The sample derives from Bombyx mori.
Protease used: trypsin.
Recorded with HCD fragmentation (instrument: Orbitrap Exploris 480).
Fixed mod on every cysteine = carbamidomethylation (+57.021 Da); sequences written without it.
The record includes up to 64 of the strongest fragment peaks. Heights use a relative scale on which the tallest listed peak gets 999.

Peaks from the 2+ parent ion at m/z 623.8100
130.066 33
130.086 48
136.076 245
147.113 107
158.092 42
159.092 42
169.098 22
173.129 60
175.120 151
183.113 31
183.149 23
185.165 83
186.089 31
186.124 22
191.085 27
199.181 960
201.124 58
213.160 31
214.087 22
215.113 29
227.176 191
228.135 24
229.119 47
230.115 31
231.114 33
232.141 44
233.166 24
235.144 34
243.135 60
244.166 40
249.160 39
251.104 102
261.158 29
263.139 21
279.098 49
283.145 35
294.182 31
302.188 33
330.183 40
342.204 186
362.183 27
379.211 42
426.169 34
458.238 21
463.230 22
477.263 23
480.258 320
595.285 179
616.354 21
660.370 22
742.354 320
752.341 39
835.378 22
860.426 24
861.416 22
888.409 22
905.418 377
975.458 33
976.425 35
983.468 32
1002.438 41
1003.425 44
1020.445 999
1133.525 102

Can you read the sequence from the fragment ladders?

The precursor sits at m/z 623.8100 with charge 2+, so the neutral mass is 1245.605 Da.

y series, C-terminal end first, starting from the mass of water plus a proton (19.018):
y1 175.120: +156.102 = R
y2 232.141: +57.021 = G
y3 379.211: +147.070 = F
y4 480.258: +101.047 = T
y5 595.285: +115.027 = D
y6 742.354: +147.069 = F
y7 905.418: +163.064 = Y
y8 1020.445: +115.027 = D
y9 1133.525: +113.080 = L/I
What remains between the final y ion and the whole peptide (MH+)? 113.09 = L/I

b series, read from the N-terminus, starting from a proton (1.007):
b2 227.176: +226.169 = a gap consistent with L/I + L/I
b3 342.204: +115.028 = D

Peptide: LIDYFDTFGR | calculated mass: 1245.603 Da. The masses do not tell L from I, so that choice is not read from the ladders.

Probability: 99%
Fragment assignments:
  136.08 imm Y
  158.09 y1-NH3
  175.12 y1
  199.18 a2
  201.12 internal ID-CO
  215.11 y2-NH3
  227.18 b2
  229.12 internal ID
  232.14 y2
  251.10 internal DY-CO
  279.10 internal DY
  342.20 b3
  362.18 y3-NH3
  379.21 y3
  426.17 internal DYF
  463.23 y4-NH3
  480.26 y4
  595.29 y5
  742.35 y6
  905.42 y7
  1002.44 y8-H2O
  1003.43 y8-NH3
  1020.45 y8
  1133.53 y9